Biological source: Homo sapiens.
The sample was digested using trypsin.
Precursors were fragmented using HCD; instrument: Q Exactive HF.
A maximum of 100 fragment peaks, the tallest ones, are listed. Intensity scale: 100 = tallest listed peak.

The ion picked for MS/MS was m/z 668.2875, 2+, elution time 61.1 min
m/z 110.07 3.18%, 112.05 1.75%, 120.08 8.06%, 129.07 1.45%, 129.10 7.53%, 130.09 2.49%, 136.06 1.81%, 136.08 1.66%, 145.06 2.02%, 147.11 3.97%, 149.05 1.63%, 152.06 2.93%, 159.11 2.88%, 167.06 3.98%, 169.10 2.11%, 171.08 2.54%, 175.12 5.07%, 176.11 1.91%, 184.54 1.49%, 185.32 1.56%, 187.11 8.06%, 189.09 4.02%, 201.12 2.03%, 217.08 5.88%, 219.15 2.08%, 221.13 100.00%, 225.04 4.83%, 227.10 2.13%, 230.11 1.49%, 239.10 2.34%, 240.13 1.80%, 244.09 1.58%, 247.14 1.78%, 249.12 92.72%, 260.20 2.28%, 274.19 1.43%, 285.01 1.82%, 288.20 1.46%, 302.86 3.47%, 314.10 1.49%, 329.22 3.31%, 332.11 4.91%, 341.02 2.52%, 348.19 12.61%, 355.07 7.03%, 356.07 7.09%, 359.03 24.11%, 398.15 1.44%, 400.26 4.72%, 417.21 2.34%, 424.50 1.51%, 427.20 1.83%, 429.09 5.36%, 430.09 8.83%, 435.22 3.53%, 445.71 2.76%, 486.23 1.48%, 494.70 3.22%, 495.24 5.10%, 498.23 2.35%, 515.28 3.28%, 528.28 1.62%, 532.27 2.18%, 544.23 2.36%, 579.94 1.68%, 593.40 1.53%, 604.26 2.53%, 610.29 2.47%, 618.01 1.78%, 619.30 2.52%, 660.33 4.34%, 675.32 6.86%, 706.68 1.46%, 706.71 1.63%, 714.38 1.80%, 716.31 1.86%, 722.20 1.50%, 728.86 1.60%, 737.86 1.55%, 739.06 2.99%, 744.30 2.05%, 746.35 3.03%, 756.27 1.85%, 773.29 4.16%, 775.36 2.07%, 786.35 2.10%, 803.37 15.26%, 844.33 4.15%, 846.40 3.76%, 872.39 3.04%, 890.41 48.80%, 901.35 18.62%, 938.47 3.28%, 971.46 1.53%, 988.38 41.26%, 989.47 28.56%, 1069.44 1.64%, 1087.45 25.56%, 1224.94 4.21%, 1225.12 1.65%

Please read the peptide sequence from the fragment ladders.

Precursor m/z 668.2875 at 2+ works out to 1334.560 Da neutral mass.

y series (read from the C-terminus; start 19.018, water plus a proton):
y1 147.11: +128.09 = K
y2 260.20: +113.09 = L/I
y3 427.20: +167.00 = S(+79.97)
y4 498.23: +71.03 = A
y6 773.29: +275.06 = possibly C(+57.02) + D (order not shown)
y7 844.33: +71.04 = A
y8 901.35: +57.02 = G
y9 988.38: +87.03 = S
y10 1087.45: +99.07 = V
Subtracting the last y ion from MH+: 248.12 = possibly F + T (order not shown)

b series, read from the N-terminus, starting from a proton (1.007):
b2 249.12: +248.11 = possibly F + T (order not shown)
b3 348.19: +99.07 = V
b4 435.22: +87.03 = S

Combined: {248.11}VSGA{275.06}AS[+79.9663]LK. These steps give only the mass of each gap. L is written for L/I.

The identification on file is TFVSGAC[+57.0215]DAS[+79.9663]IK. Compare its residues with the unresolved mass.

TF accounts for the 248.11 gap (calc. 248.116).
C[+57.0215]D accounts for the 275.06 gap (calc. 275.058).
Calculated mass 1334.558 Da; observed 1334.560 Da.

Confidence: 0.99
Fragment ions:
* 147.11 = y1
* 260.20 = y2
* 427.20 = y3
* 498.23 = y4
* 773.29 = y6
* 844.33 = y7
* 901.35 = y8
* 988.38 = y9
* 494.70 = y9^2
* 1087.45 = y10
* 544.23 = y10^2
* 249.12 = b2
* 348.19 = b3
* 435.22 = b4
* 129.10 = y1-18
* 130.09 = y1-17
* 329.22 = y3-98
* 400.26 = y4-98
* 515.28 = y5-98
* 675.32 = y6-98
* 756.27 = y6-17
* 746.35 = y7-98
* 803.37 = y8-98
* 890.41 = y9-98
* 445.71 = y9-98^2
* 989.47 = y10-98
* 1069.44 = y10-18
* 495.24 = y10-98^2
* 417.21 = b4-18
* 221.13 = a2
* 619.30 = precursor-98^2
* 129.07 = GA internal
* 145.06 = SG internal
* 159.11 = VS-28 internal
* 169.10 = VS-18 internal
* 187.11 = VS internal
* 219.15 = FV-28 internal
* 247.14 = FV internal
* 120.08 = immonium F